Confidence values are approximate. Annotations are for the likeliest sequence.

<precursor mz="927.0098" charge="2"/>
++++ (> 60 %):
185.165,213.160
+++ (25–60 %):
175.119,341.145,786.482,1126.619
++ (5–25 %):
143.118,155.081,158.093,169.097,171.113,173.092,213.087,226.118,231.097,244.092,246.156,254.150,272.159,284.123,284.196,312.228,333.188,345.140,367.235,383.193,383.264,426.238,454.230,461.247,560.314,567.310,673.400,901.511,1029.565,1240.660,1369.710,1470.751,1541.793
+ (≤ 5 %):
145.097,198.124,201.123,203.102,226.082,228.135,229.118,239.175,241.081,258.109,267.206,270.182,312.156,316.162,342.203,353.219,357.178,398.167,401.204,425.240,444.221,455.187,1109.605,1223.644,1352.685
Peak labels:
* 175.12 = y1+
* 246.16 = y2+
* 333.19 = y3+
* 461.25 = y4+
* 560.31 = y5+
* 673.40 = y6+
* 786.48 = y7+
* 901.51 = y8+
* 1029.57 = y9+
* 1126.62 = y10+
* 1240.66 = y11+
* 1369.71 = y12+
* 1470.75 = y13+
* 1541.79 = y14+
* 213.16 = b2+
* 312.23 = b3+
* 383.26 = b4+
* 158.09 = y1-NH3+
* 316.16 = y3-NH3+
* 444.22 = y4-NH3+
* 1223.64 = y11-NH3+
* 1352.69 = y12-NH3+
* 185.17 = a2+
* 143.12 = internal VA-CO
* 145.10 = internal AT-CO
* 155.08 = internal AT-H2O
* 171.11 = internal VA
* 173.09 = internal AT
* 198.12 = internal PQ-CO
* 201.12 = internal DI-CO
* 203.10 = internal TE-CO
* 213.09 = internal TE-H2O
* 226.08 = internal EN-H2O
* 226.12 = internal PQ
* 228.14 = internal VQ
* 229.12 = internal DI
* 231.10 = internal TE
* 244.09 = internal EN
* 254.15 = internal VAT-H2O
* 272.16 = internal VAT
* 284.20 = internal IVA
* 341.15 = internal ENP
* 342.20 = internal DII
* 345.14 = internal TEN
* 357.18 = internal QDI
* 401.20 = internal VATE
* 454.23 = internal PQDI
* 455.19 = internal NPQD
* 567.31 = internal PQDII
Call: VIVATENPQDIIVQSAR
How sure: very high
Calculated monoisotopic mass: 1852.0054 Da | Precursor error: -0.2 ppm | Cleavages seen: 15 of 16 | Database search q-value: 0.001 | Precursor neutral mass: 1852.005 Da | Order not fixed by the main ion series: V1-I2

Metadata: enzyme=trypsin. The fragments were produced by HCD.